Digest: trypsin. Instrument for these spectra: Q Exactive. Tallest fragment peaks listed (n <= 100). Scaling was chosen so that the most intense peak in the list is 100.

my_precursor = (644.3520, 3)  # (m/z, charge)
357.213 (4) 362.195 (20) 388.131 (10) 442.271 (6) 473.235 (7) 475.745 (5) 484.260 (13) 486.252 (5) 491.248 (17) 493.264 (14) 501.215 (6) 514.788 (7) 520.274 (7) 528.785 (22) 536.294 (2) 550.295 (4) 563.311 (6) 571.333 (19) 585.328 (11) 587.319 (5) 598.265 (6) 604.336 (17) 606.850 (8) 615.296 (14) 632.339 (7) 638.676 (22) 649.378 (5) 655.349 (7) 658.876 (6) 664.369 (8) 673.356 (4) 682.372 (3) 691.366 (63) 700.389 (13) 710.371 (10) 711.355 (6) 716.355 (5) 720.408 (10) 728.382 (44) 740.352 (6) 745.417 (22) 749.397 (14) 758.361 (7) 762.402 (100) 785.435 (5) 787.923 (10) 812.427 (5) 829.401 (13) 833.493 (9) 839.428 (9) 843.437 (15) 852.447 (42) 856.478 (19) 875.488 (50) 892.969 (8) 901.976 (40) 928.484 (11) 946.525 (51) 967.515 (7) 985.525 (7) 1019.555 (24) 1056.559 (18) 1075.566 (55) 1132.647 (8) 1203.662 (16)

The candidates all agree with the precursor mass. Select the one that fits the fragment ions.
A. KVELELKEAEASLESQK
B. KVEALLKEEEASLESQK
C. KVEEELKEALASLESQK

C.

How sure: firm, 99%
Labelled peaks: 357.21 (b_3), 442.27 (internal LKEA), 473.24 (y_4-18), 484.26 (b_8-18^2), 486.25 (b_4), 491.25 (y_4), 493.26 (b_8^2), 520.27 (b_9-17^2), 528.79 (b_9^2), 585.33 (b_10^2), 598.27 (b_5-17), 604.34 (y_5), 615.30 (b_5), 638.68 (parent-17^3), 655.35 (b_12-18^2), 658.88 (y_12^2), 664.37 (b_12^2), 673.36 (y_6-18), 691.37 (y_6), 700.39 (a_6), 710.37 (b_6-18), 711.36 (b_6-17), 728.38 (b_6), 762.40 (y_7), 785.44 (b_14^2), 787.92 (y_14^2), 843.44 (y_15-18^2), 852.45 (y_15^2), 856.48 (b_7), 875.49 (y_8), 892.97 (b_16^2), 901.98 (y_16^2), 946.53 (y_9), 967.52 (b_8-18), 985.53 (b_8), 1056.56 (b_9), 1075.57 (y_10), 1203.66 (y_11)